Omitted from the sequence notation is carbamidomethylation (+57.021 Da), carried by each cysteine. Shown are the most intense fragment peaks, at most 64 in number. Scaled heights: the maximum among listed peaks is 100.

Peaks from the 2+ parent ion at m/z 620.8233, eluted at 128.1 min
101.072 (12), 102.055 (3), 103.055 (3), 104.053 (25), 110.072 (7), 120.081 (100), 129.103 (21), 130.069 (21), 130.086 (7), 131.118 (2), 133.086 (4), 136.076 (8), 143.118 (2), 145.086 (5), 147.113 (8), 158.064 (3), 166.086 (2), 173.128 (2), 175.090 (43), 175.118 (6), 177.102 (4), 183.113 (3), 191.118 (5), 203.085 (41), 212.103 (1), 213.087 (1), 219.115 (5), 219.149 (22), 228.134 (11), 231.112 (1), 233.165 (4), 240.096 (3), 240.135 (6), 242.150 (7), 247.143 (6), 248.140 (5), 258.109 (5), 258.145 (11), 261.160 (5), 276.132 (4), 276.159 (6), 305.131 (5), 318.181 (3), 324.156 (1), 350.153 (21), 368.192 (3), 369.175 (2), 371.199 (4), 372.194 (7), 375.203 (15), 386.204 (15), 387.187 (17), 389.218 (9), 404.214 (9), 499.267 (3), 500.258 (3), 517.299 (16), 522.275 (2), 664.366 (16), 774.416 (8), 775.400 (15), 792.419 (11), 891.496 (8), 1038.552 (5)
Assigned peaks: 147.113: y1 +K; 404.214: y3 +QE; 517.299: y4 +L; 664.366: y5 +F; 792.419: y6 +Q; 891.496: y7 +V; 203.085: b2 +MA; 350.153: b3 +F; 129.103: y1-H2O; 130.086: y1-NH3; 258.145: y2-H2O; 386.204: y3-H2O; 387.187: y3-NH3; 774.416: y6-H2O; 775.400: y6-NH3; 175.090: a2; 219.149: internal FV-CO; 228.134: internal VQ; 233.165: internal FL-CO; 240.096: internal QE-H2O; 242.150: internal LQ; 247.143: internal FV; 248.140: internal QF-CO; 258.109: internal QE; 261.160: internal FL; 276.132: internal QF; 318.181: internal AFV; 375.203: internal FVQ; 389.218: internal QFL; 522.275: internal FVQF; 101.072: imm(Q); 102.055: imm(E); 104.053: imm(M); 120.081: imm(F)
Likeliest peptide: MAFVQFLQEK
P(correct): 99%
Modifications: none
Monoisotopic mass: 1239.6322 Da
Backbone bonds with an ion: 7 of 9
Species: Homo sapiens
Order taken from the database: M1-A2, Q8-E9

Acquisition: The sample derives from Homo sapiens. The sample: material: peripheral blood mononuclear cells; treatment: inflammatory stimulation; extract: nuclear proteins; method: Q Exactive LC-MS/MS. Fragmented using HCD.